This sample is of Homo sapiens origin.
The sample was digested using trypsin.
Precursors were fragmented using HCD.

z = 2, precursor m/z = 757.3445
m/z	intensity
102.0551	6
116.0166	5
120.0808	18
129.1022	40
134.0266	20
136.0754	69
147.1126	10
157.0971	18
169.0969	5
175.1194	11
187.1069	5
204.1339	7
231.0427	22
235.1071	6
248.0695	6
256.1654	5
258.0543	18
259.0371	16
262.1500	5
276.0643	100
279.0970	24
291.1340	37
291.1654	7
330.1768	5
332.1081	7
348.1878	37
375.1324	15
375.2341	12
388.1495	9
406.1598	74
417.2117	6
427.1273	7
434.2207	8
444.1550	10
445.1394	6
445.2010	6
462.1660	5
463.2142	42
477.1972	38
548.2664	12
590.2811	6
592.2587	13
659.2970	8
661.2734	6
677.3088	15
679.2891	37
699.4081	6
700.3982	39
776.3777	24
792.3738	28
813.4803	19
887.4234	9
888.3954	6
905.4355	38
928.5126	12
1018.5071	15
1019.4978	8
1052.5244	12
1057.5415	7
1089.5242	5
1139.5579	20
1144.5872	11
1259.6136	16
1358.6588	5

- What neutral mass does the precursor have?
  A neutral mass of 1512.674 Da follows from (m/z − 1.00728) × 2.

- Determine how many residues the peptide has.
  Peptide length = 14 residues.

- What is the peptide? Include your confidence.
  C(cam)N(deam)VSFLLSEDGSGK 99%

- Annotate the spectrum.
  102.0551 -> immonium E | 120.0808 -> immonium F | 129.1022 -> y1-H2O+ | 147.1126 -> y1+ | 187.1069 -> y2-NH3+ | 204.1339 -> y2+ | 248.0695 -> a2+ | 258.0543 -> b2-H2O+ | 259.0371 -> b2-NH3+ | 276.0643 -> b2+ | 291.1654 -> y3+ | 330.1768 -> y4-H2O+ | 332.1081 -> int(SED) | 348.1878 -> y4+ | 375.1324 -> b3+ | 444.1550 -> b4-H2O+ | 445.1394 -> b4-NH3+ | 445.2010 -> y5-H2O+ | 462.1660 -> b4+ | 463.2142 -> y5+ | 592.2587 -> y6+ | 661.2734 -> y7-H2O+ | 679.2891 -> y7+ | 792.3738 -> y8+ | 1052.5244 -> y10+ | 1139.5579 -> y11+

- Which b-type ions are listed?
  b2, b3 and b4.

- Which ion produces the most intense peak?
  At m/z 276.0643 the ion is b2+, which denotes the first 2 residues (CN), charge 1+.

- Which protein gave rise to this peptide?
  Hexokinase-1 (HK1, P19367), residues 886 to 899.